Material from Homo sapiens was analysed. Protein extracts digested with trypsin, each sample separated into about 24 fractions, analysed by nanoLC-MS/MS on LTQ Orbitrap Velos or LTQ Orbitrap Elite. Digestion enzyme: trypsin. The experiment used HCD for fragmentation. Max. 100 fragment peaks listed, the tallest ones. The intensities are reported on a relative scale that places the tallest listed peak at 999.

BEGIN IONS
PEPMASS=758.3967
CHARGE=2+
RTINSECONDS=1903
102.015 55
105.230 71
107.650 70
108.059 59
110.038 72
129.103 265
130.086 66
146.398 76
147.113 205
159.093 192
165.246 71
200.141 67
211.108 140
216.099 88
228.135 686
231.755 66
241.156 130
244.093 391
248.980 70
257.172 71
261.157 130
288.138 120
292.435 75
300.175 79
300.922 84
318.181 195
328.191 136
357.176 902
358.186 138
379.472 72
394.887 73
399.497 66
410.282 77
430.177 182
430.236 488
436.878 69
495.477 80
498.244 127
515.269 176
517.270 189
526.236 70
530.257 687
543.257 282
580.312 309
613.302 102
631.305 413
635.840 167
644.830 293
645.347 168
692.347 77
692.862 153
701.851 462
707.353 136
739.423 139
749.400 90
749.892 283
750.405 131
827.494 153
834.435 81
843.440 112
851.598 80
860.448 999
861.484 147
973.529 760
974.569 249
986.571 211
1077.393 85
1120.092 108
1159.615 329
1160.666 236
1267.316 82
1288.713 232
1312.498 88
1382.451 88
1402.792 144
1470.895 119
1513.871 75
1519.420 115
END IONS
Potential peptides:
1) INEWLTKTPDGNK (prob. 0.99)
Mods: none | Elemental formula: C67H106N18O22 | Calculated mass: 1514.7729 Da | Precursor error: +3.9 ppm | Protein match: Caldesmon (CALD1, Q05682) | Location: 746-758
Assigned peaks: 129.103 (y1-H2O), 130.086 (y1-NH3), 147.113 (y1), 159.093 (Imm-W), 200.141 (a2), 211.108 (b2-NH3), 216.099 (int(NE-CO)), 228.135 (b2), 244.093 (int(NE)), 261.157 (y2), 318.181 (y3), 357.176 (b3), 526.236 (b4-NH3), 530.257 (y5), 543.257 (b4), 580.312 (y10++), 613.302 (y6-H2O), 631.305 (y6), 644.830 (y11++), 701.851 (y12++), 749.400 (prec-H2O++), 749.892 (prec-NH3++), 860.448 (y8), 973.529 (y9), 1159.615 (y10)